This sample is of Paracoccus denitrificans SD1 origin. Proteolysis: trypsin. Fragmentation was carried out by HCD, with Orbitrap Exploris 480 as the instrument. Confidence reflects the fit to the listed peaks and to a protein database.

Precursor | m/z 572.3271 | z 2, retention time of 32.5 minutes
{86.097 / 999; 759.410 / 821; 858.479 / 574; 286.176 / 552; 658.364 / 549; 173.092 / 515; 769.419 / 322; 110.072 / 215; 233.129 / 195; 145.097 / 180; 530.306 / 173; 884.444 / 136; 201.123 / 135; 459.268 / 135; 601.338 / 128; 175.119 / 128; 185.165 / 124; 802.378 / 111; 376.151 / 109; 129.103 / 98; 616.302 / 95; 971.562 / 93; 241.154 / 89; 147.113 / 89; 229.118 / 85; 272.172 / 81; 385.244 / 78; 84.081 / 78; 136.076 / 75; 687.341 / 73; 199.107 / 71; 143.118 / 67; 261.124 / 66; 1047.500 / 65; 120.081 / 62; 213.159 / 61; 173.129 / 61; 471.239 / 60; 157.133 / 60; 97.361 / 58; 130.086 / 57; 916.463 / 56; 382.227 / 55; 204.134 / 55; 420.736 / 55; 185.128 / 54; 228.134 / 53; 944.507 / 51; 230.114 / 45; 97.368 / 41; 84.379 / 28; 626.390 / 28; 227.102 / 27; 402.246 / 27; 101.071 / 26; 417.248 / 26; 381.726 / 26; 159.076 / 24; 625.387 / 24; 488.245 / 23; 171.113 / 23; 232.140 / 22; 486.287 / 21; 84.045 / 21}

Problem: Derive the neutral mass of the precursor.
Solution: 1142.640 Da, found by subtracting 1.00728 from the m/z and multiplying the difference by 2.

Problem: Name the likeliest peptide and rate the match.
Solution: TAIVTGAAGGIGR (99%)

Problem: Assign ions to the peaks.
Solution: {"y1": 175.119, "y2": 232.140, "y4": 402.246, "y5": 459.268, "y6": 530.306, "y7": 601.338, "y8": 658.364, "y9": 759.410, "y10": 858.479, "y11": 971.562, "b2": 173.092, "b3": 286.176, "b4": 385.244, "b5": 486.287, "y10-18(2+)": 420.736, "a2": 145.097, "int GI-28": 143.118, "int AI-28": 157.133, "int TG": 159.076, "int GI": 171.113, "int VT-28": 173.129, "int AI": 185.128, "int IV-28": 185.165, "int VT": 201.123, "int IV": 213.159, "int GGI": 228.134, "int TGA": 230.114, "L/I immonium": 86.097}

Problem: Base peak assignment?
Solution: That's L/I immonium at m/z 86.097, in other words the immonium ion of leucine or isoleucine.

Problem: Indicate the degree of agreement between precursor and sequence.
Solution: The error is -1.0 ppm relative to the theoretical m/z of 572.3277.

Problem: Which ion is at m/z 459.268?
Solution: At m/z 459.268: y5, corresponding to the last 5 residues (GGIGR), charge 1+.

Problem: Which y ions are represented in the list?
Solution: y1, y2, y4, y5, y6, y7, y8, y9, y10 and y11.